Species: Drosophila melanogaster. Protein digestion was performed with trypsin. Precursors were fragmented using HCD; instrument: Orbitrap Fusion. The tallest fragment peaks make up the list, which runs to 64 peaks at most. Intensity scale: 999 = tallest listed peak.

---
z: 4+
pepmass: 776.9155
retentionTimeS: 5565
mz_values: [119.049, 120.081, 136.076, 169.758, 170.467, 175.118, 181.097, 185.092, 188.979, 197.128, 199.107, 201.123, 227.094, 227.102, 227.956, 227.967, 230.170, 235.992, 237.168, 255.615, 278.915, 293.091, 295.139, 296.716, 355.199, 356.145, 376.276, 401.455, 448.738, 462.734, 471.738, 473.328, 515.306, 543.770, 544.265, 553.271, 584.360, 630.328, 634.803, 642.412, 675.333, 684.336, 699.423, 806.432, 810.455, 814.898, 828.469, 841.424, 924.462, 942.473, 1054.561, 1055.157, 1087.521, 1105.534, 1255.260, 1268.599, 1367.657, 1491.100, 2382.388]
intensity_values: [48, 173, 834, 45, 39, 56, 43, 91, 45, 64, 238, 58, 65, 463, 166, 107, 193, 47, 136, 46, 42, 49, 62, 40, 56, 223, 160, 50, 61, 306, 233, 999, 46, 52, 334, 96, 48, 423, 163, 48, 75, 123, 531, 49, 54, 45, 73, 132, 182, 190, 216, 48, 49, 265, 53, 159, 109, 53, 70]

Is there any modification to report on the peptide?
Yes. Present: a TMT 6/10/11-plex tag on the N-terminus and a TMT 6/10/11-plex tag on K24.

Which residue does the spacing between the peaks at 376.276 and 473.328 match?
Between the peaks lies a gap of 97.052, matching proline (P), for which the residue mass is 97.053.

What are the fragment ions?
- 376.28: y1 +K(tmt)
- 473.33: y2 +P
- 237.17: y2++
- 699.42: y4 +PE
- 828.47: y5 +E
- 1054.56: y7 +PE
- 515.31: b3 +(tmt)-LGD
- 630.33: b4 +D
- 841.42: b6 +PN
- 942.47: b7 +T
- 1105.53: b8 +Y
- 1268.60: b9 +Y
- 1367.66: b10 +V
- 584.36: y3-H2O
- 810.46: y5-H2O
- 924.46: b7-H2O
- 1087.52: b8-H2O
- 199.11: internal PE-CO
- 201.12: internal SL
- 227.10: internal PE
- 356.15: internal PEE
- 136.08: imm. Y
- 230.17: intact tag

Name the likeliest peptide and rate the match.
(tmt)-LGDDPNTYYVVATSLVIPEEPEPK(tmt)
Posterior probability: 99%
Competing matches: none

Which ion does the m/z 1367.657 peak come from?
m/z 1367.657: b10, the first 10 residues (LGDDPNTYYV), charge 1+.

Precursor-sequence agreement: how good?
Error -1.4 ppm vs. calculated m/z 776.9165.

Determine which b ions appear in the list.
b3, b4, b6, b7, b8, b9 and b10.

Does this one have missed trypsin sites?
Count: 0.